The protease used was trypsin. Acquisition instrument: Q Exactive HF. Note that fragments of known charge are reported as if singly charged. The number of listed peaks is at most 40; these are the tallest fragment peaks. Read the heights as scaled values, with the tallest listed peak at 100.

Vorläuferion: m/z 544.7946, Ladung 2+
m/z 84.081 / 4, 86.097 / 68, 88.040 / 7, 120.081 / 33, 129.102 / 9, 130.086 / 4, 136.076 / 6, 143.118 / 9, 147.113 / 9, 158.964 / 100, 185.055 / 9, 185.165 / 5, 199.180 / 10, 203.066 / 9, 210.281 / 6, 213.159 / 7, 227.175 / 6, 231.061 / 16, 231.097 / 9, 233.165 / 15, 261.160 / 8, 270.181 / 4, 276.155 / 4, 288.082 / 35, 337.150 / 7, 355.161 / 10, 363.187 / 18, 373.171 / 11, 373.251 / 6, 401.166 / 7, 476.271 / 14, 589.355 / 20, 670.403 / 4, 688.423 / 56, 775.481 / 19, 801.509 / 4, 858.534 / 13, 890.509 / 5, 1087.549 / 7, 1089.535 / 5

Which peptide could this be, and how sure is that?
DDGIVLLSEK
Estimated confidence: confident, 99%

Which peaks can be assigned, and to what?
y1 147.113; y2 276.155; y3 363.187; y4 476.271; y5 589.355; y6 688.423; y7 801.509; y8 858.534; b2 231.061; b3 288.082; b4 401.166; y1-H2O 129.102; y1-NH3 130.086; a1 88.040; a2 203.066; a4 373.171; int. IV-CO 185.165; int. LL-CO 199.180; int. IV 213.159; int. LL 227.175; int. GIV 270.181; immonium K-NH3 84.081; immonium L/I 86.097

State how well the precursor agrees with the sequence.
Error in ppm: -1.3 (calculated m/z 544.7953).